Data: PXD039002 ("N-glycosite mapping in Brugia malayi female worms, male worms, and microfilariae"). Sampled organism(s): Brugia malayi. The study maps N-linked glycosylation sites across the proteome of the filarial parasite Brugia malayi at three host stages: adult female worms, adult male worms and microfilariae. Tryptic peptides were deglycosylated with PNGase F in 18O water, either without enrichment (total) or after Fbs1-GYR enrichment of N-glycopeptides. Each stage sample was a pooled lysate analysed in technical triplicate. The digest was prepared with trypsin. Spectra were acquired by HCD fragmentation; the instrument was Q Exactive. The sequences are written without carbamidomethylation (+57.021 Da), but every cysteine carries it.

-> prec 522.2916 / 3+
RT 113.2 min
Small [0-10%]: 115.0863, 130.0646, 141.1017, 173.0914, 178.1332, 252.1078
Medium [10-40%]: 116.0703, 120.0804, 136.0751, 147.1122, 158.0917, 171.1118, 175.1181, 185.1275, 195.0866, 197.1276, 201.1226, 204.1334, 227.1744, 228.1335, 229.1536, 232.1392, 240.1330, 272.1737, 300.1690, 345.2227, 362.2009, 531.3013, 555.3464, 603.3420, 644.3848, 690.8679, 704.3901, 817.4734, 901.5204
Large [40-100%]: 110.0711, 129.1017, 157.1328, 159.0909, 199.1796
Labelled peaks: y1 +R 175.1181; y2 +G 232.1392; y3 +I 345.2227; y4 +W 531.3013; y5 +L 644.3848; y8 +GTV 901.5204; y12²⁺ 690.8679; b2 +AI 185.1275; y1-NH3 158.0917; a2 157.1328; internal IG 171.1118; internal HG 195.0866; internal II-CO 199.1796; internal TV 201.1226; internal II 227.1744; internal NH 252.1078; internal LW-CO 272.1737; internal LW 300.1690; imm. H 110.0711; imm. W 159.0909
Proposed peptide: AIIDNHGTVLWIGR (prob. 99%)
Elemental formula: C71H113N21O19; Monoisotopic mass: 1563.8522 Da; Mass error: +0.5 ppm; Share of listed intensity explained: 63%; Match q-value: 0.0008; Protein match: BMA-SRP-2 (bma-srp-2, O18656); Residues: 386-399; Precursor neutral mass: 1563.853 Da; Peptide ends: one end was not made by the enzyme